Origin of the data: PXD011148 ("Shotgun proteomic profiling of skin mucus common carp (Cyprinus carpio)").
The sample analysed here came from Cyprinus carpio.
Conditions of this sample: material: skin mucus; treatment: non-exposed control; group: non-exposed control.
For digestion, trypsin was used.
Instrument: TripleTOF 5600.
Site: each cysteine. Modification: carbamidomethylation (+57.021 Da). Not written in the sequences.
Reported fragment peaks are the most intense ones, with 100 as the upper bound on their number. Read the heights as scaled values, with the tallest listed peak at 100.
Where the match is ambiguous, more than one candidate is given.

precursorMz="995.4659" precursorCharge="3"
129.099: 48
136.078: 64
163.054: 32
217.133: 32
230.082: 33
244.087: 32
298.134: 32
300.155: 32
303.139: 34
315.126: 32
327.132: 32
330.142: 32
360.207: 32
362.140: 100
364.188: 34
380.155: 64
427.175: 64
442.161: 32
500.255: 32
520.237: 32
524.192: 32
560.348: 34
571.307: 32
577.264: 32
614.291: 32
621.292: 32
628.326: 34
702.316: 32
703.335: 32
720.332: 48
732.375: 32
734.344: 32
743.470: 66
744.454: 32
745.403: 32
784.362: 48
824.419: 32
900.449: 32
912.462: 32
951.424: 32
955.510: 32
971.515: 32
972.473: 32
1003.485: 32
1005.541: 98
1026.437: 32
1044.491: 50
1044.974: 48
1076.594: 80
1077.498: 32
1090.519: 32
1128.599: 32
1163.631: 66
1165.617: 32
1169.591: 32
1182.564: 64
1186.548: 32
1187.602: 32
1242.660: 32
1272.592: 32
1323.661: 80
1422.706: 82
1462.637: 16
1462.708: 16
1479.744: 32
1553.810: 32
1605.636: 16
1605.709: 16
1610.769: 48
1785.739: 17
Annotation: 743.470 is y6; 1005.541 is y8 +FD; 1076.594 is y9 +A; 1163.631 is y10 +S; 1323.661 is y11 +C; 1422.706 is y12 +V; 1610.769 is y14 +GM; 1044.491 is y19++; 1182.564 is y21++ +YI; 380.155 is b3 +YTD; 621.292 is b5 +LQ; 784.362 is b6 +Y; 703.335 is y12-NH3++; 362.140 is b3-H2O; 300.155 is int(IGE); 136.078 is imm(Y)
Putative IDs:
  YTDLQYIGEGAYGMVCSAFDNVNKIR | 0.90
Mods: only the fixed ones | Theoretical neutral mass: 2983.3844 Da | Precursor error: -2.9 ppm | Share of listed intensity explained: 37% | Cleavages seen: 11 of 25 | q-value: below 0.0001 | Order not shown by the fragments: Y1-D3, L4-Q5, G8-Y12, G13-M14, F19-D20, N21-R26